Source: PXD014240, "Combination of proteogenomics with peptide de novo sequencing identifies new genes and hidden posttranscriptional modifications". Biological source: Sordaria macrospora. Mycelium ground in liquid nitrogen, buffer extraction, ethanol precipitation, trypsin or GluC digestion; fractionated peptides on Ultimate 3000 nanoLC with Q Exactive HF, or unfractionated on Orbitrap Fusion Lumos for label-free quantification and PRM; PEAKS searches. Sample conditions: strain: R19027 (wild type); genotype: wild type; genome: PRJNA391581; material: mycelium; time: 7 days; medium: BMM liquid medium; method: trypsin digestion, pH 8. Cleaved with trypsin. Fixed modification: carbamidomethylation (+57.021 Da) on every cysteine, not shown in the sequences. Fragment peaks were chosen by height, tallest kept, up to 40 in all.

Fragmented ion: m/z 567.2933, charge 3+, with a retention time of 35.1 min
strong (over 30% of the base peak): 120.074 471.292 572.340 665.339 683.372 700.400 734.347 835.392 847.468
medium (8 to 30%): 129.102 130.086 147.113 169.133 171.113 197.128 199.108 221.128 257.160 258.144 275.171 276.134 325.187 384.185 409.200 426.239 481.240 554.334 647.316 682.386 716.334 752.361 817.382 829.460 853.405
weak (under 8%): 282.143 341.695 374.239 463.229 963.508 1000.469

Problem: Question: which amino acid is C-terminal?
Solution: Lysine, K.

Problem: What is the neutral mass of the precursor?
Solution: Evaluating 3 × (m/z − 1.00728) gives 1698.858 Da.

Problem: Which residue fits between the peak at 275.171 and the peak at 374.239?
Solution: The difference is 99.068, which corresponds to valine (V), residue mass 99.068.

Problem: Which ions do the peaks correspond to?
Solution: 129.10 is y1-H2O; 130.09 is y1-NH3; 147.11 is y1; 169.13 is int PV-CO; 171.11 is a2; 197.13 is int PV; 199.11 is b2; 257.16 is y2-H2O; 258.14 is y2-NH3; 275.17 is y2; 276.13 is int FQ; 282.14 is int PPS; 325.19 is int PVQ; 341.70 is y6-H2O 2+; 374.24 is y3; 384.19 is b4; 463.23 is b5-H2O; 471.29 is y4; 481.24 is b5; 554.33 is y5-H2O; 572.34 is y5; 647.32 is b7-H2O; 682.39 is y6-H2O; 683.37 is y6-NH3; 700.40 is y6; 734.35 is b8-H2O; 752.36 is b8; 829.46 is y7-H2O; 835.39 is b9-H2O; 847.47 is y7; 853.41 is b9; 1000.47 is b10

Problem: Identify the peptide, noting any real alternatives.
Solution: TPQGPPSSTFQTPVQK
Match confidence: 0.95

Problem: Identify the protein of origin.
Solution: Coronin (SMACR_02227, A0A8S8ZN49), residues 504 to 519.

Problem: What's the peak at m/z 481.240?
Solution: That peak, m/z 481.240, is b5: the first 5 residues (TPQGP), charge 1+.

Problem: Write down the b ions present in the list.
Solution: b2, b4, b5, b8, b9 and b10.

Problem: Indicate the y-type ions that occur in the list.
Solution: y1, y2, y3, y4, y5, y6 and y7.